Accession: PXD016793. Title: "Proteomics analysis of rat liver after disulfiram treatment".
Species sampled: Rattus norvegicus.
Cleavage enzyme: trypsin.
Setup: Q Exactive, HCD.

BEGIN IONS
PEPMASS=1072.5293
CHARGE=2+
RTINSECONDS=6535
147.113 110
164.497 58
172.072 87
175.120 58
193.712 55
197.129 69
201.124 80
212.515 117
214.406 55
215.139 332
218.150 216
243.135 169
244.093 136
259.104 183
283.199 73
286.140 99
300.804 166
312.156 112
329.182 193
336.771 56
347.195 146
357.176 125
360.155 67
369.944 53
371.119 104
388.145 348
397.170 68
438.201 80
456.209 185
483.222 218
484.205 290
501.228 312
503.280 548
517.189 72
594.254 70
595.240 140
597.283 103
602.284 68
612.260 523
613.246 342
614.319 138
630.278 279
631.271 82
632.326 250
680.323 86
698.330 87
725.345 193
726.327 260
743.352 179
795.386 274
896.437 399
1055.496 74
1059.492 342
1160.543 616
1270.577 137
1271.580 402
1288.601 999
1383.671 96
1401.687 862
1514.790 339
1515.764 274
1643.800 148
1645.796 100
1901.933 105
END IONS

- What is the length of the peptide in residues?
  19 residues long.

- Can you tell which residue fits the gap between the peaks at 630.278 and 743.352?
  A gap of 113.074 fits leucine or isoleucine (L/I), residue mass 113.084.

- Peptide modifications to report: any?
  No modification to report.

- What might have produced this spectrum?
  EISGNELIQTYTYEGVEAK
Confidence in the match: 0.99
Also possible: none found

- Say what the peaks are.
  {"147.11": "y1", "218.15": "y2", "347.20": "y3", "503.28": "y5", "632.33": "y6", "795.39": "y7", "896.44": "y8", "1059.49": "y9", "1160.54": "y10", "1288.60": "y11", "1401.69": "y12", "1514.79": "y13", "1643.80": "y14", "1901.93": "y17", "243.14": "b2", "501.23": "b5", "630.28": "b6", "743.35": "b7", "201.12": "y2-NH3", "329.18": "y3-H2O", "614.32": "y6-H2O", "1270.58": "y11-H2O", "1271.58": "y11-NH3", "1383.67": "y12-H2O", "312.16": "b3-H2O", "483.22": "b5-H2O", "484.21": "b5-NH3", "612.26": "b6-H2O", "613.25": "b6-NH3", "725.35": "b7-H2O", "726.33": "b7-NH3", "215.14": "a2", "172.07": "int. GN", "244.09": "int. NE", "259.10": "int. SGN", "286.14": "int. EGV", "357.18": "int. NEL", "388.15": "int. SGNE"}

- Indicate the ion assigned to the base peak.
  m/z: 1288.601 | Ion: y11 | Description: the last 11 residues (QTYTYEGVEAK), charge 1+